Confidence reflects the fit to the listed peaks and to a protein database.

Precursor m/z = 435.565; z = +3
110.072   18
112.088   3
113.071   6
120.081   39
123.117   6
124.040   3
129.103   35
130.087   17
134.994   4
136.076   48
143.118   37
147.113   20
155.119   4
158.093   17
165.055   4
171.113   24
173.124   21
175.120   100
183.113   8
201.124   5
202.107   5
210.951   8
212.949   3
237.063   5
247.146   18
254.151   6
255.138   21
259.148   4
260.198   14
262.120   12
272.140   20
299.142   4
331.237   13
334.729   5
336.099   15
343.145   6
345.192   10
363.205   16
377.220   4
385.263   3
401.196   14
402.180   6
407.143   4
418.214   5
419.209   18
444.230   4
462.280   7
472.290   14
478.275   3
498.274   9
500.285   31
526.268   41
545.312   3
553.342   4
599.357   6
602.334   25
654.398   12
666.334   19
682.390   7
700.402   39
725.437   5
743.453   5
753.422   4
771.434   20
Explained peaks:
147.113: y1 +K
260.198: y2 +L
331.237: y3 +A
462.280: y4 +M
666.334: y6 +GM[Oxidation]
363.205: b3 +KAY
526.268: b4 +Y
129.103: y1-H2O
130.087: y1-NH3
545.312: y5-CH4SO
602.334: y6-CH4SO
183.113: b2-NH3
345.192: b3-H2O
498.274: a4
407.143: internal-GM[Oxidation]MA
136.076: imm(Y)
Top candidate: KAYYLGM[Oxidation]MALK
Certainty: 80%
Other candidates: KAYYLGMM[Oxidation]ALK [20%]
Localization is not certain.
From protein: DNA-directed RNA polymerase subunit beta (PF1564, Q8U0M3)
Residues: 313-323
Protein's organism: Pyrococcus furiosus
Precursor neutral mass: 1303.673 Da

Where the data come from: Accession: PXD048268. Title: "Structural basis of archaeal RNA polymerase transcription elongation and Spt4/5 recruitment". Species of origin: Pyrococcus furiosus. Sample conditions: material: His-tag affinity eluate from cell lysate; genotype: His-tagged rpoD (RNA polymerase subunit D); treatment: pulldown bait: His-tagged RNA polymerase; time: 12 hours growth; medium: half-strength SME with yeast extract, peptone, pyruvate; setting: 95 °C, anaerobic. Digest: trypsin. Tandem mass spectra were obtained on Q Exactive HF.